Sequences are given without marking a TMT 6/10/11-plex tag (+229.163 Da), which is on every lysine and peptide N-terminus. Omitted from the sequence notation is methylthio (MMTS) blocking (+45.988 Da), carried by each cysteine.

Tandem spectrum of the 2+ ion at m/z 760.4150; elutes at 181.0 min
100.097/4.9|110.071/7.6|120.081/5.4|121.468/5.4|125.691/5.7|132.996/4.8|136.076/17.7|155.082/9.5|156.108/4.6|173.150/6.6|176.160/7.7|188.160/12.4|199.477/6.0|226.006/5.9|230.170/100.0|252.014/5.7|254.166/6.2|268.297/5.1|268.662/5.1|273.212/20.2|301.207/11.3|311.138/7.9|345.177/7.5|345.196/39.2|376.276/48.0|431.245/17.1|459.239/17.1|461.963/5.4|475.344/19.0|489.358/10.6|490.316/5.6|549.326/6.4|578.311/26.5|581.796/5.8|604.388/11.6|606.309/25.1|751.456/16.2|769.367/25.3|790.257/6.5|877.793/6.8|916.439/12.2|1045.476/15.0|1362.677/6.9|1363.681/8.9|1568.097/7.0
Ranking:
1. DNFYFEVK [0.99]
Elemental formula: C67[13C]8H108N12[15N]2O19
Explained intensity: 66%
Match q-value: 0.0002
From protein: NAD(P) transhydrogenase, mitochondrial (NNT, A0A5F9CG18)
Species: Oryctolagus cuniculus
Measured neutral mass: 1518.815 Da
Matched peaks:
m/z 230.170: whole tag
m/z 376.276: y1
m/z 345.196: b1
m/z 578.311: a3
m/z 769.367: b4
m/z 606.309: b3
m/z 475.344: y2
m/z 136.076: imm Y
m/z 431.245: a2
m/z 459.239: b2
m/z 751.456: y4
m/z 1045.476: b6
m/z 916.439: b5
m/z 604.388: y3
m/z 311.138: int(FY)
m/z 120.081: imm F

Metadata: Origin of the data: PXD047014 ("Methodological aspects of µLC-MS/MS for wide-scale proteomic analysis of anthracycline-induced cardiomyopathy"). Sample organism: Oryctolagus cuniculus. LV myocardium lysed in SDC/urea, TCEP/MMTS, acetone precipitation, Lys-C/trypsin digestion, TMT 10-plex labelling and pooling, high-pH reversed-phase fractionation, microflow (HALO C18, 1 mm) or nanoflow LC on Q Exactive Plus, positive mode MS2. Sample details: strain: New Zealand White; material: left ventricular myocardium; tmt channels: daunorubicin-treated and saline control, 3 animals each. Digestion: trypsin. These are HCD spectra.